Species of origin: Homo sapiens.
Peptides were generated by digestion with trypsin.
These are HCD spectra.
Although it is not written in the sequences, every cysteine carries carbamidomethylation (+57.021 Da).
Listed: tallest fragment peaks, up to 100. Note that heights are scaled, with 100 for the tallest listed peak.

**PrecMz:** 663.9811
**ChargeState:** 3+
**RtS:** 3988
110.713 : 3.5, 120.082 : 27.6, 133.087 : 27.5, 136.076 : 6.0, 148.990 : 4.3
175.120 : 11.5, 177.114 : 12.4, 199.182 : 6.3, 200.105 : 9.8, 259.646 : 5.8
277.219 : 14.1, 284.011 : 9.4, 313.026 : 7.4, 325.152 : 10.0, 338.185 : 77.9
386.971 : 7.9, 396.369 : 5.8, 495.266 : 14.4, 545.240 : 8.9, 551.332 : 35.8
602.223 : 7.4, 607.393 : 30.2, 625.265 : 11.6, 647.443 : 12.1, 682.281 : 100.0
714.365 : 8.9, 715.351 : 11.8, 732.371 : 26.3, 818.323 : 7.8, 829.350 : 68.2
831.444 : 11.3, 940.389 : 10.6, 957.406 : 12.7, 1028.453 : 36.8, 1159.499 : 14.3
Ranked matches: {"QAAAYGLGVMAQFGGDDYR": "99%"}
Molecular formula: C87H128N24O28S
Error: +8.2 ppm
Intensity explained: 69%
Organism: Homo sapiens
Measured neutral mass: 1988.921 Da
Peak assignments:
- imm(F), 120.082
- imm(Y), 136.076
- y1, 175.120
- b2, 200.105
- b4-NH3, 325.152
- y2, 338.185
- b6-NH3, 545.240
- y5, 625.265
- y6, 682.281
- b8-H2O, 714.365
- b8-NH3, 715.351
- b8, 732.371
- y7, 829.350
- b9, 831.444
- y8-NH3, 940.389
- y8, 957.406
- y9, 1028.453
- y10, 1159.499